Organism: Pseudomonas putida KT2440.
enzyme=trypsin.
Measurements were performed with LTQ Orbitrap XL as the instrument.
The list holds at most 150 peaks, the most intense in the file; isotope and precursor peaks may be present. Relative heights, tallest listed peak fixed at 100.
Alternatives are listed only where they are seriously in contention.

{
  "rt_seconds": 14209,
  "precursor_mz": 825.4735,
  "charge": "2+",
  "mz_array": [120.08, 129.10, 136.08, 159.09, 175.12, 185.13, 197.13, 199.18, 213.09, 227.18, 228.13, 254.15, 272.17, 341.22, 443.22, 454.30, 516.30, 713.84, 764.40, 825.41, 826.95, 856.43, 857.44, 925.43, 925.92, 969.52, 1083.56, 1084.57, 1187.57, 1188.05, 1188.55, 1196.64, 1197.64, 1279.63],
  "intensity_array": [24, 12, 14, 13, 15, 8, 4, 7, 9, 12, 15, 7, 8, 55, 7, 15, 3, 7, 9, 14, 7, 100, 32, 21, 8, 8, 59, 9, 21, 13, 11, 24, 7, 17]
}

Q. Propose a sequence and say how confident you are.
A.
#1 ILNLLNIPQDMLPR (prob. 99%)

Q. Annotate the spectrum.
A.
y1	175.12
a2	199.18
b2	227.18
internal LN	228.13
y2	272.17
b3	341.22
b4	454.30
y4	516.30
y7	856.43
y7 isotope	857.44
y8	969.52
y9	1083.56
y10	1196.64
y10 isotope	1197.64

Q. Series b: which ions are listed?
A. b2, b3 and b4.